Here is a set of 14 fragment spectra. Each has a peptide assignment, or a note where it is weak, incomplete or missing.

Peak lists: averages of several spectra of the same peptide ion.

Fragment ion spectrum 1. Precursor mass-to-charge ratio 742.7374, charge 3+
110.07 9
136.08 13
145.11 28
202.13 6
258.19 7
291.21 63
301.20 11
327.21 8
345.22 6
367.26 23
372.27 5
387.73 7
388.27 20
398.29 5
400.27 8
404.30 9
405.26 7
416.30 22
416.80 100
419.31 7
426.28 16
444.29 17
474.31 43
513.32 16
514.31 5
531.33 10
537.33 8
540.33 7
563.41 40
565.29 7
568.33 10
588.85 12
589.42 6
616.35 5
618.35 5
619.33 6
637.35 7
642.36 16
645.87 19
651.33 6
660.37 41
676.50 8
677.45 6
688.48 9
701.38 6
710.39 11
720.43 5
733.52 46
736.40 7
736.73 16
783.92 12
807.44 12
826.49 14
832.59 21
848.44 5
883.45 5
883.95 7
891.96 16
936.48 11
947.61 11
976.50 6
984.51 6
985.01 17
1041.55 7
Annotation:
m/z 291.21: y1
m/z 563.41: y2
m/z 676.50: y3
m/z 733.52: y4
m/z 367.26: y4++
m/z 832.59: y5
m/z 416.80: y5++
m/z 947.61: y6
m/z 474.31: y6++
m/z 588.85: y8++
m/z 645.87: y9++
m/z 710.39: y10++
m/z 783.92: y11++
m/z 848.44: y12++
m/z 891.96: y13++
m/z 985.01: y15++
m/z 258.19: b1
m/z 345.22: b2
m/z 444.29: b3
m/z 531.33: b4
m/z 660.37: b5
m/z 807.44: b6
m/z 936.48: b7
m/z 637.35: y9-NH3++
m/z 701.38: y10-H2O++
m/z 883.45: y13-NH3++
m/z 976.50: y15-NH3++
m/z 327.21: b2-H2O
m/z 426.28: b3-H2O
m/z 513.32: b4-H2O
m/z 642.36: b5-H2O
m/z 416.30: a3
m/z 736.73: parent-H2O+++
m/z 145.11: tag ion
m/z 514.31: b4-H2O iso1
m/z 883.95: y13-NH3++ iso1
Proposed peptide: [iTRAQ4plex]-LSVSEFENNDDVGLK[iTRAQ4plex]K[iTRAQ4plex] - almost certain, 99%
Mods: an iTRAQ 4-plex tag on the N-terminus, an iTRAQ 4-plex tag on K15 and an iTRAQ 4-plex tag on K16 | Monoisotopic mass: 2225.1905 Da

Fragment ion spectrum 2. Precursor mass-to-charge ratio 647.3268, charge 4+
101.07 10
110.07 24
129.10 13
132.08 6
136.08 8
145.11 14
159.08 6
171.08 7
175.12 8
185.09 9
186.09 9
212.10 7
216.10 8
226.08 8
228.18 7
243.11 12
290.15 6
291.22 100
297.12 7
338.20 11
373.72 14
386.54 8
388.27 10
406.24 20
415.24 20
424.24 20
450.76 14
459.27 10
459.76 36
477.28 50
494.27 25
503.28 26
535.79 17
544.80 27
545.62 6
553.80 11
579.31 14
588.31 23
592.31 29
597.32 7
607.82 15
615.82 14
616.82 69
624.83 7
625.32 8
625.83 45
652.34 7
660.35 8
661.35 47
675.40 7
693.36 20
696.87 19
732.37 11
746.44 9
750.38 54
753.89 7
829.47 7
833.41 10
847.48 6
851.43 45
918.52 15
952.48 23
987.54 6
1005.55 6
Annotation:
m/z 291.22: y1
m/z 406.24: y2
m/z 477.28: y3
m/z 592.31: y4
m/z 693.36: y5
m/z 750.38: y6
m/z 851.43: y7
m/z 952.48: y8
m/z 675.40: b3
m/z 338.20: b3++
m/z 746.44: b4
m/z 373.72: b4++
m/z 847.48: b5
m/z 424.24: b5++
m/z 918.52: b6
m/z 459.76: b6++
m/z 1005.55: b7
m/z 503.28: b7++
m/z 553.80: b8++
m/z 597.32: b9++
m/z 625.83: b10++
m/z 661.35: b11++
m/z 696.87: b12++
m/z 753.89: b13++
m/z 459.27: y3-H2O
m/z 732.37: y6-H2O
m/z 833.41: y7-H2O
m/z 829.47: b5-H2O
m/z 415.24: b5-H2O++
m/z 450.76: b6-H2O++
m/z 987.54: b7-H2O
m/z 494.27: b7-H2O++
m/z 544.80: b8-H2O++
m/z 588.31: b9-H2O++
m/z 616.82: b10-H2O++
m/z 652.34: b11-H2O++
m/z 159.08: internal AS
m/z 186.09: internal AN
m/z 216.10: internal SGA
m/z 243.11: internal NQ
m/z 101.07: Q immonium
m/z 145.11: tag ion
Proposed peptide: [iTRAQ4plex]-K[iTRAQ4plex]EEATASTSGAANQTTGTDADK[iTRAQ4plex] - almost certain, 99%
Mods: an iTRAQ 4-plex tag on the N-terminus, an iTRAQ 4-plex tag on K1 and an iTRAQ 4-plex tag on K22 | Monoisotopic mass: 2585.2782 Da

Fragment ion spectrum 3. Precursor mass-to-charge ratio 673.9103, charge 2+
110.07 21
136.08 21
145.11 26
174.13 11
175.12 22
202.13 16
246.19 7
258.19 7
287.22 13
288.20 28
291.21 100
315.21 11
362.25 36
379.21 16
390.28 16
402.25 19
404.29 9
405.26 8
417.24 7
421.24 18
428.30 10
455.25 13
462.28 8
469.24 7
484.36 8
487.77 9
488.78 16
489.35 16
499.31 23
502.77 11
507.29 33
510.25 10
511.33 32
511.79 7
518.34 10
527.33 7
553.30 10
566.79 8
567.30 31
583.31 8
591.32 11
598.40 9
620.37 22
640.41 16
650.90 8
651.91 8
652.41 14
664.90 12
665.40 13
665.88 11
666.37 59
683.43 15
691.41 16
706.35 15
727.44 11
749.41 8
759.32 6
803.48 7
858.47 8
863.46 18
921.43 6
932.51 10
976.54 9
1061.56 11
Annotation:
m/z 291.21: y1
m/z 507.29: y3
m/z 620.37: y4
m/z 749.41: y5
m/z 863.46: y6
m/z 976.54: y7
m/z 488.78: y7++
m/z 258.19: b1
m/z 484.36: b3
m/z 598.40: b4
m/z 727.44: b5
m/z 402.25: y2-H2O
m/z 664.90: parent-H2O++
m/z 665.40: parent-NH3++
m/z 145.11: tag ion
Proposed peptide: [iTRAQ4plex]-ILLNEISEK[iTRAQ4plex] - almost certain, 99%
Mods: an iTRAQ 4-plex tag on the N-terminus and an iTRAQ 4-plex tag on K9 | Monoisotopic mass: 1345.8061 Da

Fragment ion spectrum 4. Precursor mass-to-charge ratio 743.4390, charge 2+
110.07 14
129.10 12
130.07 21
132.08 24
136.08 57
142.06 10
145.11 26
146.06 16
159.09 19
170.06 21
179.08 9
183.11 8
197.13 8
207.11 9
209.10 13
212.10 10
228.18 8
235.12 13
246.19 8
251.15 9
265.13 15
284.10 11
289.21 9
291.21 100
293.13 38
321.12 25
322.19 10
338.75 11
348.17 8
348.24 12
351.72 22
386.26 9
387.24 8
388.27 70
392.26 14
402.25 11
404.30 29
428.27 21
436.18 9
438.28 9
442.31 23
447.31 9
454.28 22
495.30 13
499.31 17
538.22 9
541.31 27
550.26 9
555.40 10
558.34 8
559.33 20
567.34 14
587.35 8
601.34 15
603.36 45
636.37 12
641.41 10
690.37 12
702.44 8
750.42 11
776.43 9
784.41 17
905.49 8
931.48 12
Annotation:
m/z 291.21: y1
m/z 454.28: y2
m/z 541.31: y3
m/z 784.41: y5
m/z 931.48: y6
m/z 442.31: b3
m/z 555.40: b4
m/z 136.08: Y immonium
m/z 159.09: W immonium
m/z 145.11: tag ion
Proposed peptide: [iTRAQ4plex]-LLALFGWSYK[iTRAQ4plex] - almost certain, 99%
Mods: an iTRAQ 4-plex tag on the N-terminus and an iTRAQ 4-plex tag on K10 | Monoisotopic mass: 1484.8635 Da

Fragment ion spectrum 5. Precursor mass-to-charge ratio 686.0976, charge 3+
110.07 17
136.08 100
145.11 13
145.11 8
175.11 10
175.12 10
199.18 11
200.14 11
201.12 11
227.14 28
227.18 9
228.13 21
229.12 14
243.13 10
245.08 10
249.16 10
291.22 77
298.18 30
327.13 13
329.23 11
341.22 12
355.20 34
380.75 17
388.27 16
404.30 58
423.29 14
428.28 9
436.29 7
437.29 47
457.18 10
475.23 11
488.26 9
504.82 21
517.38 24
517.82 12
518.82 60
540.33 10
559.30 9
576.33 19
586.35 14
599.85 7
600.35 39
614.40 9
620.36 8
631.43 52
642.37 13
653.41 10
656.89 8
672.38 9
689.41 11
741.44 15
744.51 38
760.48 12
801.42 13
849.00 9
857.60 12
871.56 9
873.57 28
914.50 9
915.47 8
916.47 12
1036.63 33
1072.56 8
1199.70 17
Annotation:
m/z 291.22: y1
m/z 404.30: y2
m/z 517.38: y3
m/z 631.43: y4
m/z 744.51: y5
m/z 857.60: y6
m/z 760.48: b4
m/z 380.75: b4++
m/z 873.57: b5
m/z 437.29: b5++
m/z 1036.63: b6
m/z 518.82: b6++
m/z 1199.70: b7
m/z 600.35: b7++
m/z 656.89: b8++
m/z 614.40: y4-NH3
m/z 428.28: b5-H2O++
m/z 199.18: internal II-CO
m/z 200.14: internal IN-CO
m/z 227.18: internal II
m/z 228.13: internal IN
m/z 243.13: internal LE
m/z 327.13: internal YY
m/z 341.22: internal IIN
m/z 136.08: Y immonium
m/z 145.11: tag ion
Proposed peptide: [iTRAQ4plex]-K[iTRAQ4plex]LETLYYIINLIK[iTRAQ4plex] - almost certain, 99%
Mods: an iTRAQ 4-plex tag on the N-terminus, an iTRAQ 4-plex tag on K1 and an iTRAQ 4-plex tag on K13 | Monoisotopic mass: 2055.2709 Da

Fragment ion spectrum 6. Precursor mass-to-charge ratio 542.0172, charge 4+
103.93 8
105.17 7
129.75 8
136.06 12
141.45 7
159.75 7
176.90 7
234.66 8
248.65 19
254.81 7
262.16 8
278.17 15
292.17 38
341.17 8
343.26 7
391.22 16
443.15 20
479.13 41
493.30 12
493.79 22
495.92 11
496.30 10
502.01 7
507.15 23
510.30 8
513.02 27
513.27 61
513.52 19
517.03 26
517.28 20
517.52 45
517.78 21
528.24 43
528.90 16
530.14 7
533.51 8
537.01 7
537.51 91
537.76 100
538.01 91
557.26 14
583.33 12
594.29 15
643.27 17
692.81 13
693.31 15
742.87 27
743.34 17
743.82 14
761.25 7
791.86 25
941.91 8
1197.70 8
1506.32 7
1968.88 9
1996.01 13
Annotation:
m/z 643.27: y10++
m/z 692.81: y11++
m/z 791.86: y13++
m/z 528.24: y13+++
m/z 557.26: y14+++
m/z 496.30: b3
m/z 248.65: b3++
m/z 583.33: b4
m/z 292.17: b4++
m/z 391.22: b6++
m/z 594.29: y10-H3PO4++
m/z 742.87: y13-H3PO4++
m/z 517.52: parent-H3PO4++++
m/z 537.51: parent-H2O++++
m/z 537.76: parent-NH3++++
m/z 513.27: internal PTVSQ
m/z 517.78: parent-H3PO4++++ iso1
m/z 538.01: parent-NH3++++ iso1
m/z 693.31: y11++ iso1
Proposed peptide: [iTRAQ4plex]-ITHSPTVSQVTERS[Phospho]QDR - about even, 55%; [iTRAQ4plex]-ITHSPTVS[Phospho]QVTERSQDR - less likely, 20%; [iTRAQ4plex]-ITHSPTVSQVT[Phospho]ERSQDR - less likely, 15%
These differ only in where the modification sits.

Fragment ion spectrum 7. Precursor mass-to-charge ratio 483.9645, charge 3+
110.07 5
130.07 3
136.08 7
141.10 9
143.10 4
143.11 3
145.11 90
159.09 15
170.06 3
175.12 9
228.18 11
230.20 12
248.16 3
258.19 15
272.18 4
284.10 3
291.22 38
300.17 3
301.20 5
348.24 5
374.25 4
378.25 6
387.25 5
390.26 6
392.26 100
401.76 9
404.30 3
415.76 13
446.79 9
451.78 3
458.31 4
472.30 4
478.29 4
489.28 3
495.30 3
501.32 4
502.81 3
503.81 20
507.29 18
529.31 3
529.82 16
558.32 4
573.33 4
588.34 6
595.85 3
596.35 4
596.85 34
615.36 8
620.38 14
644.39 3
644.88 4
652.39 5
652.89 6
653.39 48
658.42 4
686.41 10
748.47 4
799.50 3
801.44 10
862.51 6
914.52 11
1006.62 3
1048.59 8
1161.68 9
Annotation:
m/z 291.22: y1
m/z 392.26: y2
m/z 507.29: y3
m/z 620.38: y4
m/z 446.79: y5++
m/z 1006.62: y6
m/z 503.81: y6++
m/z 596.85: y7++
m/z 258.19: b1
m/z 558.32: b3
m/z 415.76: b4++
m/z 472.30: b5++
m/z 529.82: b6++
m/z 374.25: y2-H2O
m/z 489.28: y3-H2O
m/z 495.30: y6-NH3++
m/z 588.34: y7-NH3++
m/z 230.20: a1
m/z 478.29: parent-NH3+++
m/z 387.25: internal NK[iTRAQ4plex]
m/z 501.32: internal K[iTRAQ4plex]LD
m/z 573.33: internal WNK[iTRAQ4plex]
m/z 615.36: internal NK[iTRAQ4plex]LD
m/z 686.41: internal WNK[iTRAQ4plex]L
m/z 159.09: W immonium
m/z 145.11: tag ion
Proposed peptide: [iTRAQ4plex]-LWNK[iTRAQ4plex]LDTK[iTRAQ4plex] - almost certain, 99%
Mods: an iTRAQ 4-plex tag on the N-terminus, an iTRAQ 4-plex tag on K4 and an iTRAQ 4-plex tag on K8 | Monoisotopic mass: 1448.8717 Da | Organism: Plasmodium falciparum

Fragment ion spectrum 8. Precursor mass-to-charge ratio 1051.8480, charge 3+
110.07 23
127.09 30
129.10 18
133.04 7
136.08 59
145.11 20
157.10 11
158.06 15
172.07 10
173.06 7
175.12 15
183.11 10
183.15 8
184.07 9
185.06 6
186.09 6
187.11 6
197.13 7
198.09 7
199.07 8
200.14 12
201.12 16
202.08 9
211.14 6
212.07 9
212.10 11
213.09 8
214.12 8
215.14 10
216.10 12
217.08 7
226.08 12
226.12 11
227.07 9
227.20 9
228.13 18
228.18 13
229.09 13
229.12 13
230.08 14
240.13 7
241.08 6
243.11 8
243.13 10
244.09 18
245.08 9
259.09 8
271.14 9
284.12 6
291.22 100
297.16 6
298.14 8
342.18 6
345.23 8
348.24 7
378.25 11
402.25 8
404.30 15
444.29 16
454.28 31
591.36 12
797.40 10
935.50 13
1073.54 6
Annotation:
m/z 291.22: y1
m/z 454.28: y2
m/z 342.18: y4++
m/z 797.40: y5
m/z 1073.54: y7
m/z 345.23: b2
m/z 444.29: b3
m/z 591.36: b4
m/z 935.50: b7
m/z 136.08: Y immonium
m/z 145.11: tag ion
Proposed peptide: [iTRAQ4plex]-ISVFTQDYSGFGVSGYIDYLNNDYK[iTRAQ4plex] - highly likely, 90%
Mods: an iTRAQ 4-plex tag on the N-terminus and an iTRAQ 4-plex tag on K25 | Monoisotopic mass: 3152.5222 Da

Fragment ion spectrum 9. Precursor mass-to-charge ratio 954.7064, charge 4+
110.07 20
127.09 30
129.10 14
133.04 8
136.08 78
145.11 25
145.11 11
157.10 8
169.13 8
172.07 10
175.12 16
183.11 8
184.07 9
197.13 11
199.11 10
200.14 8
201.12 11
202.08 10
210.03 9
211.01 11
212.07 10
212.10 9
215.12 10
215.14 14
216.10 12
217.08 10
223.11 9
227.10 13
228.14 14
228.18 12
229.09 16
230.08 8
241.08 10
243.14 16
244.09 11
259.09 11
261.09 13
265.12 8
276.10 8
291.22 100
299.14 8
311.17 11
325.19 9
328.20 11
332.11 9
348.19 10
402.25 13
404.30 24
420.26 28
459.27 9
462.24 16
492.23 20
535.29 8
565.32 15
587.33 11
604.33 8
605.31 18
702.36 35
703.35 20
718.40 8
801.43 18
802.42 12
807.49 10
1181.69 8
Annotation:
m/z 291.22: y1
m/z 420.26: y2
m/z 535.29: y3
m/z 807.49: y4
m/z 1181.69: y7
m/z 459.27: b3
m/z 587.33: b4
m/z 702.36: b5
m/z 801.43: b6
m/z 402.25: y2-H2O
m/z 136.08: Y immonium
m/z 145.11: tag ion
m/z 802.42: b6 iso1
Proposed peptide: [iTRAQ4plex]-ISNQDVSNNNNNMMEYYTNMLNFLK[iTRAQ4plex]DEK[iTRAQ4plex] - highly likely, 90%
Mods: an iTRAQ 4-plex tag on the N-terminus, an iTRAQ 4-plex tag on K25 and an iTRAQ 4-plex tag on K28 | Monoisotopic mass: 3814.7966 Da

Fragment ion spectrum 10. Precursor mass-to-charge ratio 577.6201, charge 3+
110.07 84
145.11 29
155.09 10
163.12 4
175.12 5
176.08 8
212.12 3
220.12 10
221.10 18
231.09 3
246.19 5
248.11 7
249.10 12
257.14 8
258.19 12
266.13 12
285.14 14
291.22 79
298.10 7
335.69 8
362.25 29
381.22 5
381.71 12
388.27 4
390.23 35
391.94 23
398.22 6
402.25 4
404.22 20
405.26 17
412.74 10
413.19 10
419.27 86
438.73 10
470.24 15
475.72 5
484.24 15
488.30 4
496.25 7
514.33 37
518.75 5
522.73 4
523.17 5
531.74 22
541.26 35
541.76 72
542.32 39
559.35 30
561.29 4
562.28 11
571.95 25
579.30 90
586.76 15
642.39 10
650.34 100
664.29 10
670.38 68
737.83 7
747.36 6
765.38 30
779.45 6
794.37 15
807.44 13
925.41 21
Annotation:
m/z 291.22: y1
m/z 362.25: y2
m/z 419.27: y3
m/z 579.30: y4
m/z 650.34: y5
m/z 258.19: b1
m/z 405.26: b2
m/z 542.32: b3
m/z 670.38: b4
m/z 335.69: b4++
m/z 807.44: b5
m/z 404.22: b5++
m/z 484.24: b6++
m/z 541.26: b7++
m/z 402.25: y3-NH3
m/z 561.29: y4-H2O
m/z 562.28: y4-NH3
m/z 747.36: y6-NH3
m/z 522.73: y8-NH3++
m/z 586.76: y9-NH3++
m/z 475.72: b6-NH3++
m/z 514.33: a3
m/z 642.39: a4
m/z 779.45: a5
m/z 571.95: parent-NH3+++
m/z 257.14: internal FH-CO
m/z 266.13: internal HQ
m/z 285.14: internal FH
m/z 298.10: internal HC[Carbamidomethyl]
m/z 413.19: internal FHQ
m/z 110.07: H immonium
m/z 145.11: tag ion
Proposed peptide: [iTRAQ4plex]-LFHQHC[Carbamidomethyl]NAC[Carbamidomethyl]GAK[iTRAQ4plex] - almost certain, 99%
Mods: an iTRAQ 4-plex tag on the N-terminus, carbamidomethylation on C6, carbamidomethylation on C9 and an iTRAQ 4-plex tag on K12 | Monoisotopic mass: 1729.8384 Da

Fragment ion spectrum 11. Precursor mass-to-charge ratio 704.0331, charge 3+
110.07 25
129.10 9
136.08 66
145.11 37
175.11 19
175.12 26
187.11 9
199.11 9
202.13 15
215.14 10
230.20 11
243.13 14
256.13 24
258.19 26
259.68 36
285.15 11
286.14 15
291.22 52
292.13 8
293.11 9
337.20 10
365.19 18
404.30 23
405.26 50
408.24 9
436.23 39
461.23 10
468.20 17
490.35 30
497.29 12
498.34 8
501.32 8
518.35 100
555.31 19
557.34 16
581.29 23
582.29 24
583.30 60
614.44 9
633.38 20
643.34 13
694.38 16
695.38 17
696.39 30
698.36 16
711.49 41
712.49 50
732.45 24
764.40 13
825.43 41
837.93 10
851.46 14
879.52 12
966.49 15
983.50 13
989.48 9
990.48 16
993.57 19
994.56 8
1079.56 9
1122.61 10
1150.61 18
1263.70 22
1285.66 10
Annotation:
m/z 175.12: y1
m/z 518.35: y3
m/z 259.68: y3++
m/z 633.38: y4
m/z 732.45: y5
m/z 879.52: y6
m/z 993.57: y7
m/z 497.29: y7++
m/z 1122.61: y8
m/z 1285.66: y9
m/z 643.34: y9++
m/z 764.40: y11++
m/z 837.93: y12++
m/z 202.13: b1
m/z 365.19: b2
m/z 436.23: b3
m/z 583.30: b4
m/z 696.39: b5
m/z 825.43: b6
m/z 501.32: y3-NH3
m/z 337.20: a2
m/z 408.24: a3
m/z 555.31: a4
m/z 698.36: parent-NH3+++
m/z 215.14: internal LE-CO
m/z 243.13: internal LE
m/z 286.14: internal VDA
m/z 293.11: internal EY
m/z 136.08: Y immonium
m/z 145.11: tag ion
m/z 994.56: y7 iso1
Proposed peptide: [iTRAQ4plex]-GYAFLEYENFVDAK[iTRAQ4plex]R - almost certain, 99%
Mods: an iTRAQ 4-plex tag on the N-terminus and an iTRAQ 4-plex tag on K14 | Monoisotopic mass: 2109.0775 Da

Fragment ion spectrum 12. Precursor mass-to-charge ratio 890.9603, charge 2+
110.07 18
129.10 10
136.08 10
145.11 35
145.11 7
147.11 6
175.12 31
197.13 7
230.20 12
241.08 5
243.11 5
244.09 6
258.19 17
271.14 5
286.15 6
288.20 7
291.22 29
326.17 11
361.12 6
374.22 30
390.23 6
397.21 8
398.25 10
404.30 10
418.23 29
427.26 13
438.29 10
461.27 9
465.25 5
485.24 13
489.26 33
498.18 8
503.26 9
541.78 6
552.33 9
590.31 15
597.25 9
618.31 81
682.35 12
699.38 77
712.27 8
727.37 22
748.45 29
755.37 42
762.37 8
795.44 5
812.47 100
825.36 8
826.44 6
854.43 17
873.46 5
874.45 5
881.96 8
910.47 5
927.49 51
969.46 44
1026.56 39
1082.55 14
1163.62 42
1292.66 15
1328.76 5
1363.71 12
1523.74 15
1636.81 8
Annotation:
m/z 175.12: y1
m/z 374.22: y3
m/z 503.26: y4
m/z 699.38: y6
m/z 812.47: y7
m/z 927.49: y8
m/z 1026.56: y9
m/z 1163.62: y10
m/z 1292.66: y11
m/z 1363.71: y12
m/z 682.35: y12++
m/z 1523.74: y13
m/z 762.37: y13++
m/z 258.19: b1
m/z 418.23: b2
m/z 489.26: b3
m/z 618.31: b4
m/z 755.37: b5
m/z 854.43: b6
m/z 969.46: b7
m/z 485.24: b7++
m/z 1082.55: b8
m/z 541.78: b8++
m/z 590.31: b9++
m/z 286.15: y2-NH3
m/z 795.44: y7-NH3
m/z 910.47: y8-NH3
m/z 230.20: a1
m/z 390.23: a2
m/z 461.27: a3
m/z 727.37: a5
m/z 826.44: a6
m/z 881.96: parent-H2O++
m/z 197.13: internal PV
m/z 326.17: internal DIP
m/z 361.12: internal C[Carbamidomethyl]AE
m/z 397.21: internal PVEA
m/z 465.25: internal HVDI
m/z 498.18: internal C[Carbamidomethyl]AEH
m/z 110.07: H immonium
m/z 145.11: tag ion
Proposed peptide: [iTRAQ4plex]-IC[Carbamidomethyl]AEHVDIPVEAQR - almost certain, 99%
Mods: an iTRAQ 4-plex tag on the N-terminus and carbamidomethylation on C2 | Monoisotopic mass: 1779.9060 Da

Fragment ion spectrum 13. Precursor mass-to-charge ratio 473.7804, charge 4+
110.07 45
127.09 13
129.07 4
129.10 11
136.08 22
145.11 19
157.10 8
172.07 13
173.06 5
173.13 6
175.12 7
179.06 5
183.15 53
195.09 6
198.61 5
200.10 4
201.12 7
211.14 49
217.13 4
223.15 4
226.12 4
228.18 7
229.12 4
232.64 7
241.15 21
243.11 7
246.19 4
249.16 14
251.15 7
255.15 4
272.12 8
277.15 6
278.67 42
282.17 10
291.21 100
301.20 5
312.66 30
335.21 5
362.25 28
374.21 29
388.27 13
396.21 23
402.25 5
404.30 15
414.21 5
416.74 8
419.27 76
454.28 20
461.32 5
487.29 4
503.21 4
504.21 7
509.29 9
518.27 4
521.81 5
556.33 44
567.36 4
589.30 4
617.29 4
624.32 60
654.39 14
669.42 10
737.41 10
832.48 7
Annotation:
m/z 291.21: y1
m/z 362.25: y2
m/z 419.27: y3
m/z 556.33: y4
m/z 278.67: y4++
m/z 669.42: y5
m/z 335.21: y5++
m/z 832.48: y6
m/z 416.74: y6++
m/z 521.81: y8++
m/z 282.17: b1
m/z 396.21: b2
m/z 198.61: b2++
m/z 509.29: b3
m/z 255.15: b3++
m/z 624.32: b4
m/z 312.66: b4++
m/z 737.41: b5
m/z 402.25: y3-NH3
m/z 129.07: internal GA
m/z 183.15: internal LP-CO
m/z 195.09: internal HG
m/z 201.12: internal ID-CO
m/z 211.14: internal LP
m/z 223.15: internal IH-CO
m/z 229.12: internal ID
m/z 249.16: internal IY-CO
m/z 251.15: internal IH
m/z 277.15: internal IY
m/z 374.21: internal PIY
m/z 414.21: internal YIH
m/z 487.29: internal LPIY
m/z 110.07: H immonium
m/z 136.08: Y immonium
m/z 145.11: tag ion
Proposed peptide: [iTRAQ4plex]-HNIDLLPIYIHGAK[iTRAQ4plex] - almost certain, 99%
Mods: an iTRAQ 4-plex tag on the N-terminus and an iTRAQ 4-plex tag on K14 | Monoisotopic mass: 1891.0923 Da

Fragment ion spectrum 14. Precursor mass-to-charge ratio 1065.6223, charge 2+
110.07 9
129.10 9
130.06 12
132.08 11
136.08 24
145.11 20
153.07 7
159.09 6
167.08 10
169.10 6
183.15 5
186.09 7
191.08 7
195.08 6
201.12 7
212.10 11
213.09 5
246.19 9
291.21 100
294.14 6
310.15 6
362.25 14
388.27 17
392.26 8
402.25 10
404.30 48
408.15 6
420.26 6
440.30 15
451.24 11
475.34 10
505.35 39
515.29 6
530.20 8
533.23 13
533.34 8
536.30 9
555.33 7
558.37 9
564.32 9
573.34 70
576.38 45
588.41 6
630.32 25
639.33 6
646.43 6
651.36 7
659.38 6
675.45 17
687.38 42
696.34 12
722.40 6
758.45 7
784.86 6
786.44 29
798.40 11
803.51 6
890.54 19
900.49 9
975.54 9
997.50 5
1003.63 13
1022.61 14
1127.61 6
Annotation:
m/z 291.21: y1
m/z 404.30: y2
m/z 505.35: y3
m/z 576.38: y4
m/z 675.45: y5
m/z 803.51: y6
m/z 890.54: y7
m/z 1003.63: y8
m/z 573.34: b4
m/z 687.38: b5
m/z 786.44: b6
m/z 900.49: b7
m/z 1127.61: b9
m/z 558.37: y4-H2O
m/z 440.30: b3-H2O
m/z 555.33: b4-H2O
m/z 997.50: b8-NH3
m/z 659.38: a5
m/z 758.45: a6
m/z 201.12: internal LS
m/z 145.11: tag ion
Proposed peptide: [iTRAQ4plex]-LLSDNVNNILSQVATLK[iTRAQ4plex] - almost certain, 99%
Mods: an iTRAQ 4-plex tag on the N-terminus and an iTRAQ 4-plex tag on K17 | Monoisotopic mass: 2129.2300 Da | Organism: Plasmodium falciparum

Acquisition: Organism: Plasmodium falciparum. Ion dissociation was performed by HCD.